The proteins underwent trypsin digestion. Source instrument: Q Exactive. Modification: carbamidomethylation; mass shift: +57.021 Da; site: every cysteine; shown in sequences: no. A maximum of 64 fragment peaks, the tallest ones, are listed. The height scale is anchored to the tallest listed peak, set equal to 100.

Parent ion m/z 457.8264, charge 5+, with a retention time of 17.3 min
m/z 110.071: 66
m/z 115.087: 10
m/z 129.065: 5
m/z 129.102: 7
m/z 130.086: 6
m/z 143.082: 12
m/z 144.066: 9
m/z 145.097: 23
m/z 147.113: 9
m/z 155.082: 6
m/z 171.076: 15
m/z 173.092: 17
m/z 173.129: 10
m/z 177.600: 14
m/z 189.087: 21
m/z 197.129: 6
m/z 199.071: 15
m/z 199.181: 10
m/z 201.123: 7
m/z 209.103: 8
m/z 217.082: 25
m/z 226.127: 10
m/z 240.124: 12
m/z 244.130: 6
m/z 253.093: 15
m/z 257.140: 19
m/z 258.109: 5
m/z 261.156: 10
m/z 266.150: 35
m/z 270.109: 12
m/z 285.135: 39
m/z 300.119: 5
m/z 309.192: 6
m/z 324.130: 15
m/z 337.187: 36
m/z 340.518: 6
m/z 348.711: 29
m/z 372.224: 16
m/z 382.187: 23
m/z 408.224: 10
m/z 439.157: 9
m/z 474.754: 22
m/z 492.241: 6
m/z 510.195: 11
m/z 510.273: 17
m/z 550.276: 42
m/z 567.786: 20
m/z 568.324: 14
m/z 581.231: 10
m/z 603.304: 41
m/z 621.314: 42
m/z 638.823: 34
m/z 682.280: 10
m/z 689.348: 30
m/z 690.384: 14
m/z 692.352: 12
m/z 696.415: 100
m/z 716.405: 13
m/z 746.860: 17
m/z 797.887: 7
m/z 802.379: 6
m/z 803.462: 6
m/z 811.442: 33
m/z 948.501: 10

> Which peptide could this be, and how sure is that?
HFPPAAATDTAADAHDPARPGAK
Reliability: 0.99
Next best: -

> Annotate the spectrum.
696.415 (y7), 110.071 (immonium H), 550.276 (b5), 621.314 (b6), 603.304 (y12++), 285.135 (b2), 337.187 (internal PPAA), 266.150 (internal PPA), 638.823 (y13++), 811.442 (y8), 689.348 (y14++), 348.711 (y7++), 217.082 (internal TD), 145.097 (internal AT-CO), 382.187 (b3), 474.754 (y9++), 189.087 (internal TD-CO), 567.786 (y11++), 257.140 (a2), 510.273 (y10++), 746.860 (y15++), 173.092 (internal AT), 372.224 (y4), 199.071 (internal TD-H2O), 324.130 (internal DAH), 253.093 (internal HD), 143.082 (internal AA), 240.124 (b4++), 692.352 (b7), 948.501 (y9), 115.087 (internal AA-CO), 408.224 (internal PPAAA), 439.157 (internal DAHD), 147.113 (y1), 209.103 (internal AH), 129.102 (y1-H2O), 201.123 (y2-NH3), 340.518 (y10+++), 155.082 (internal PG), 130.086 (y1-NH3), 244.130 (internal AAT), 258.109 (internal AAD), 129.065 (internal GA)

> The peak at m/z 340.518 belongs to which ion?
Ion y10+++ is the peak at m/z 340.518: the last 10 residues (AHDPARPGAK), charge 3+.

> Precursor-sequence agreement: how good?
With a calculated m/z of 457.8270, the error comes to -1.3 ppm.

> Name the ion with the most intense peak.
m/z 696.415 is labelled y7, which refers to the last 7 residues (PARPGAK), charge 1+.

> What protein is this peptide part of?
Alpha-2-macroglobulin (A2M, Q7SIH1, Bos taurus), residues 941 to 963.